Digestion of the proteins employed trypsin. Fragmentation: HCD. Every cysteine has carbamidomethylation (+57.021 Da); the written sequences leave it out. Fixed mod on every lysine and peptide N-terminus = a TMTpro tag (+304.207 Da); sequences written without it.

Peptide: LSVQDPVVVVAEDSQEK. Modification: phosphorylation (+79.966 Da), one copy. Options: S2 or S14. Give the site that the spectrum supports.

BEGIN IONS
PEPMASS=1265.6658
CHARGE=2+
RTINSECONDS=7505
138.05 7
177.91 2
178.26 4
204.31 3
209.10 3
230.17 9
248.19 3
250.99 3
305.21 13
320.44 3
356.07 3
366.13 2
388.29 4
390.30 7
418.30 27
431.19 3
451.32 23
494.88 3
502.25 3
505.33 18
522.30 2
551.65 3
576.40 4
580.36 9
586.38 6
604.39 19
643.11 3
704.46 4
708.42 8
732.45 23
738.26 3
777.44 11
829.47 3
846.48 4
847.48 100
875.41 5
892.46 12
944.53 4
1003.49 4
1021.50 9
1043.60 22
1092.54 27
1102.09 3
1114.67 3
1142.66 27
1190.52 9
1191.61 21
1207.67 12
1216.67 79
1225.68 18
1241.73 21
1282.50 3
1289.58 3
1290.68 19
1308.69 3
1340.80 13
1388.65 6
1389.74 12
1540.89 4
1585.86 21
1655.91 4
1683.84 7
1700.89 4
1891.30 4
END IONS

The site is S14, and the peptide is written LSVQDPVVVVAEDS[+79.9663]QEK. Evidence: b4 at 732.45, b5 at 847.48 and b8 at 1142.66. Fits S14. Does not fit S2.

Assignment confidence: near certain, 99%
What each peak is: 451.32 y1, 580.36 y2, 708.42 y3, 875.41 y4, 1190.52 y7, 1289.58 y8, 1388.65 y9, 1683.84 y12, 418.30 b1, 505.33 b2, 604.39 b3, 732.45 b4, 847.48 b5, 944.53 b6, 1043.60 b7, 1142.66 b8, 1241.73 b9, 1340.80 b10, 1540.89 b12, 1655.91 b13, 777.44 y4-H3PO4, 892.46 y5-H3PO4, 1021.50 y6-H3PO4, 1092.54 y7-H3PO4, 1191.61 y8-H3PO4, 1290.68 y9-H3PO4, 1389.74 y10-H3PO4, 1585.86 y12-H3PO4, 1700.89 y13-H3PO4, 586.38 b3-H2O, 829.47 b5-H2O, 390.30 a1, 576.40 a3, 704.46 a4, 1114.67 a8, 1216.67 prec-H3PO4++, 305.21 whole tag